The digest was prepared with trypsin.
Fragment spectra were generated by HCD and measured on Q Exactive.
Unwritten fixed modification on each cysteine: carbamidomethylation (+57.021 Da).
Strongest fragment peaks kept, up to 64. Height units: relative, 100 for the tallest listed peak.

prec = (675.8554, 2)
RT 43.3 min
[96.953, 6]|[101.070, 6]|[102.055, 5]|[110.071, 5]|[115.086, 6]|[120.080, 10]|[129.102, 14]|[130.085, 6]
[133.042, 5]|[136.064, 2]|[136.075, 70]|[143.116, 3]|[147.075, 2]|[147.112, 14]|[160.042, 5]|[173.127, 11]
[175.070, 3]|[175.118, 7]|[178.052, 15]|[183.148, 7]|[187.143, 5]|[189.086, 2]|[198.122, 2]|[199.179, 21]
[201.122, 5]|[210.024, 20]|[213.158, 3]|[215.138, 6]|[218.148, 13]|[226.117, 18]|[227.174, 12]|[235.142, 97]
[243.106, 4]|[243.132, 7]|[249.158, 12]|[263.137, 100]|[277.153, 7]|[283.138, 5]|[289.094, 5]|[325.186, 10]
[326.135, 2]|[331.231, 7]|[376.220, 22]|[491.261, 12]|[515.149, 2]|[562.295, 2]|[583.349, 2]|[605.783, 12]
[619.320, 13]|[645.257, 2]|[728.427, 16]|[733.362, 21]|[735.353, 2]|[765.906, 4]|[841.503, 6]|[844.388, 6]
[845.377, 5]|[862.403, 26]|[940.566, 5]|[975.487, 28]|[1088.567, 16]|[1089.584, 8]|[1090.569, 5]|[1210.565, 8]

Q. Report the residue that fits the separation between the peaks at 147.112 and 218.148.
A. Subtraction gives 71.036, which matches the residue mass of alanine (A) (71.037).

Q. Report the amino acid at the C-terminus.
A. K, lysine.

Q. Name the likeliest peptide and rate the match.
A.
1. VYLLENGACIAK (prob. 99%)

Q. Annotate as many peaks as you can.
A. immonium E at 102.055, y1-H2O at 129.102, y1-NH3 at 130.085, immonium C(cam) at 133.042, immonium Y at 136.075, y1 at 147.112, int LL-CO at 199.179, y2-NH3 at 201.122, int LE-CO at 215.138, y2 at 218.148, int LL at 227.174, a2 at 235.142, int NGA at 243.106, int LE at 243.132, int YL-CO at 249.158, b2 at 263.137, int YL at 277.153, int GAC at 289.094, y3 at 331.231, b3 at 376.220, y4 at 491.261, y5 at 562.295, y6 at 619.320, y7 at 733.362, y8-H2O at 844.388, y8-NH3 at 845.377, y8 at 862.403, y9 at 975.487, y10 at 1088.567

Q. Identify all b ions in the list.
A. b2 and b3.